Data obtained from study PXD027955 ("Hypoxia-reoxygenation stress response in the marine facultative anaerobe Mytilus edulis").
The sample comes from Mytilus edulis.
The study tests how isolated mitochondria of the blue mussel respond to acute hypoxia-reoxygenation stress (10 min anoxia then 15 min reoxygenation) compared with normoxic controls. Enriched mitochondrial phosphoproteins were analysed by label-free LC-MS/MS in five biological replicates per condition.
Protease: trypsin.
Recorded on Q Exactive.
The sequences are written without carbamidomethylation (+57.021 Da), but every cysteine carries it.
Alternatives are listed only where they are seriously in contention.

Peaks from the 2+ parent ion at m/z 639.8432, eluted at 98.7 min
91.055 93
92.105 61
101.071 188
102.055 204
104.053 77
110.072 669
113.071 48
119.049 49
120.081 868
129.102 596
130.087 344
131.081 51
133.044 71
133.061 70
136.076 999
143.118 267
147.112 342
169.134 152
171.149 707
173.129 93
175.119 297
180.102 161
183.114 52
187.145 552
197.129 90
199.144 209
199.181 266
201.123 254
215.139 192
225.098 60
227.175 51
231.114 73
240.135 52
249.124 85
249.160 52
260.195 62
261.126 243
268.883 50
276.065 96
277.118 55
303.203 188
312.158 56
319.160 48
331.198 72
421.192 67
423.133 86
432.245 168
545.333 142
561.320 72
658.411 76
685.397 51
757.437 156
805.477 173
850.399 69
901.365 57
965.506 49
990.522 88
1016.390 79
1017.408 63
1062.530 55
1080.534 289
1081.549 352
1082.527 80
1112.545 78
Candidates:
1. VVDCFLLEGVK (99%)
Chemical formula: C58H95N13O17S
Error: +2.3 ppm
Intensity explained: 40%
Bonds covered: 8 of 10
Source protein: TBC1D24 (MEDL_20437, A0A8S3RBZ3)
Species: Mytilus edulis
Residues whose order the peaks leave open: G9-V10
Ions assigned: 102.055: immonium E, 120.081: immonium F, 129.102: y1-H2O, 130.087: y1-NH3, 133.044: immonium C(cam), 147.112: y1, 171.149: a2, 199.144: b2, 303.203: y3, 421.192: internal-CFL, 423.133: internal-DCF, 432.245: y4, 545.333: y5, 658.411: y6, 805.477: y7, 965.506: y8, 1062.530: y9-H2O, 1080.534: y9